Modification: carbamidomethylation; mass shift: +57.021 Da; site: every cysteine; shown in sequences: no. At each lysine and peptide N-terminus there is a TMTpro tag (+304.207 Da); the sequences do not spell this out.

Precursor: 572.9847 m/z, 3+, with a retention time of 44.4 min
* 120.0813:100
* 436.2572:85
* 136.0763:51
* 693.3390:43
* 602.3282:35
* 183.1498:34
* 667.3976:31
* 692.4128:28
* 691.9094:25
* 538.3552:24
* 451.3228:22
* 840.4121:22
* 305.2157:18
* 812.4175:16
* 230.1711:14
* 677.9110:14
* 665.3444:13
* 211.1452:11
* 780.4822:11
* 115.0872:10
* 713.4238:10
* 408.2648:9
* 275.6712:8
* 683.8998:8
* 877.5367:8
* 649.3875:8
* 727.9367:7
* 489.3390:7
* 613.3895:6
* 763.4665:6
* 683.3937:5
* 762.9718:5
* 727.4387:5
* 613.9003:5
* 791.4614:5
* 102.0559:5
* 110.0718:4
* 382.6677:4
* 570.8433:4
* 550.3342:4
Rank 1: MPCFPIESK
Assignment confidence: near certain, 99%
Not ruled out: none
Elemental formula: C65[13C]14H127N13[15N]4O20S2
Calculated monoisotopic mass: 1715.9236 Da
Error: +5.1 ppm
Explained intensity: 63%
Bond coverage: 7 of 8
Neutral mass: 1715.932 Da
Residues whose order the peaks leave open: P2-C3
Annotated peaks:
y1 +K 451.3228
y2 +S 538.3552
y3 +E 667.3976
y4 +I 780.4822
y5 +P 877.5367
b1 +M 436.2572
b3 +PC 693.3390
b4 +F 840.4121
y3-H2O 649.3875
a1 408.2648
a3 665.3444
a4 812.4175
internal-PI-CO 183.1498
internal-PI 211.1452
imm. E 102.0559
imm. F 120.0813
cleaved tag 305.2157

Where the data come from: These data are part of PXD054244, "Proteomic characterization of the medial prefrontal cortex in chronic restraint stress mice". Organism: Mus musculus. Sample details: material: medial prefrontal cortex. Digest: trypsin. Spectra from Orbitrap Fusion Lumos.